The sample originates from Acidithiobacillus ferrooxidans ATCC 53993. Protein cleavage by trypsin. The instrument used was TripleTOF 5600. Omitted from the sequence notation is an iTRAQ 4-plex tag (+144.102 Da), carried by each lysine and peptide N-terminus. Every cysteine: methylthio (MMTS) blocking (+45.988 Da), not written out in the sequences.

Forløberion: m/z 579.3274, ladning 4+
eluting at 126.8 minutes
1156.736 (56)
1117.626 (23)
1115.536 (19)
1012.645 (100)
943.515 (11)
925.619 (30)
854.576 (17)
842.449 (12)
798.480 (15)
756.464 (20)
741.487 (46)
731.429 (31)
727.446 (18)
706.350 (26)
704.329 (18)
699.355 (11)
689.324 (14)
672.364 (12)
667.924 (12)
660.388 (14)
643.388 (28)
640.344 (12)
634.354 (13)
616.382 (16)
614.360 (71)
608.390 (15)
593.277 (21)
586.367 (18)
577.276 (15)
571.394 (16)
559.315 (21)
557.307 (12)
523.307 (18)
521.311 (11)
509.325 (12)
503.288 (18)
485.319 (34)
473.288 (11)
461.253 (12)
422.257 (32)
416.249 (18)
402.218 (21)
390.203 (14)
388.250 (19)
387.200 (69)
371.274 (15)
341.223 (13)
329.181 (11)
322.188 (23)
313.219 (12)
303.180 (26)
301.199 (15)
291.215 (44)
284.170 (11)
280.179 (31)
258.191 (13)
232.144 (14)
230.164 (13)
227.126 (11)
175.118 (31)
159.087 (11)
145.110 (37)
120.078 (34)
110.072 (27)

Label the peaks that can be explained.
175.12 is y1 +R; 387.20 is y3 +PD; 1117.63 is y8; 559.32 is y8++; 258.19 is b1 +L; 371.27 is b2 +L; 485.32 is b3 +N; 614.36 is b4 +E; 727.45 is b5 +I; 798.48 is b6 +A; 842.45 is y14-NH3++; 586.37 is a4; 120.08 is immonium F; 145.11 is tag ion

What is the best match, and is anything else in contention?
* LLNEIALTGQPFVKDPDR [0.99]

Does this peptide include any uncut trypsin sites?
n = 1; after K14.

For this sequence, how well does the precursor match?
Theory gives m/z 579.3307; the error is then -5.7 ppm.

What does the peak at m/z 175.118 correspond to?
That peak, m/z 175.118, is y1: the last residue (R), charge 1+.

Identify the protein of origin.
Elongation factor Ts (tsf, B5EQP9), residues 230 to 247.